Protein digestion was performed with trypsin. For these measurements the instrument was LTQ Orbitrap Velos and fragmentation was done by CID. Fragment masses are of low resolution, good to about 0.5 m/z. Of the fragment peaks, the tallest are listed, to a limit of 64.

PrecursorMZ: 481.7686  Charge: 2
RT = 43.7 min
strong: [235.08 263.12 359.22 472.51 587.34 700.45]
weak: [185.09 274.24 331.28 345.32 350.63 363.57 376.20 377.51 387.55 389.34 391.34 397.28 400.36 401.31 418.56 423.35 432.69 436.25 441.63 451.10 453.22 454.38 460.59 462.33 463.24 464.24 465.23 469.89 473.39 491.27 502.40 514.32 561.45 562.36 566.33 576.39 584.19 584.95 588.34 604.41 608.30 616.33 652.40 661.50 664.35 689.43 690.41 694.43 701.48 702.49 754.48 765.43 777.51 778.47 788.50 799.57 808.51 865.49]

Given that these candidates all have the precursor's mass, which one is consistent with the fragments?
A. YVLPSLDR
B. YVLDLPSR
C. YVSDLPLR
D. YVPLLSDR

Option B, YVLDLPSR. Count of matched b and y ions: 9 for A, 12 for B, 7 for C and 8 for D.

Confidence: very high, 99%
Fragment ions: y3 at 359.22; y5 at 587.34; y6 at 700.45; y7 at 799.57; b2 at 263.12; b3 at 376.20; b4 at 491.27; b5 at 604.41; b7 at 788.50; a2 at 235.08; a4 at 463.24; a5 at 576.39; y5+i at 588.34